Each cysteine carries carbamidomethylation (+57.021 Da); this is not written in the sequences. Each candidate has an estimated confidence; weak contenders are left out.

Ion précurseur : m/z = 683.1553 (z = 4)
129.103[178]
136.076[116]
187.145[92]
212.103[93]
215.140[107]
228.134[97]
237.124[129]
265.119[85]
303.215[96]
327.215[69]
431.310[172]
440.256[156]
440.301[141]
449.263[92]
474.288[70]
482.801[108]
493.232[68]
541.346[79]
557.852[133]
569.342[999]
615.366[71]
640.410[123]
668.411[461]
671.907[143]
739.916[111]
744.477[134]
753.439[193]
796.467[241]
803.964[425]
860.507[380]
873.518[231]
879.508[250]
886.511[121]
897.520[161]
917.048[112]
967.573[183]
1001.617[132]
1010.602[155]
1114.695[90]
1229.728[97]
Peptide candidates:
1. RAVIEVQTLITYIDLKEALEKRK (prob. 99%)
Modifications: none; Explained intensity: 91%; Bond coverage: 17 of 22; Protein: BAG family molecular chaperone regulator 5 (BAG5, Q9UL15); Residues: 334-356; Species: Homo sapiens; Stretches of unproven order: R1-V3, A18-E20, R22-K23
Interpreted peaks: {"b5": 569.34, "b6": 668.41, "y13++": 803.96, "y14++": 860.51, "b8-H2O": 879.51, "b7": 796.47, "y7": 873.52, "y12++": 753.44, "y16++": 967.57, "y1-H2O": 129.10, "y3": 431.31, "b8": 897.52, "b8-H2O++": 440.26, "b9": 1010.60, "y11++": 671.91, "b4": 440.30, "y6": 744.48, "y9++": 557.85, "y8": 1001.62, "internal TY-CO": 237.12, "imm(Y)": 136.08, "y15++": 917.05, "internal TL": 215.14, "internal VQ": 228.13, "y10": 1229.73, "y2": 303.22, "b8++": 449.26, "internal TL-CO": 187.15, "y9": 1114.70, "internal TY": 265.12, "a5": 541.35, "y10++": 615.37, "b3": 327.22, "internal TYID": 493.23}

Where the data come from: The sample analysed here came from Homo sapiens. Protease for the digest: trypsin. Fragmentation was carried out by HCD.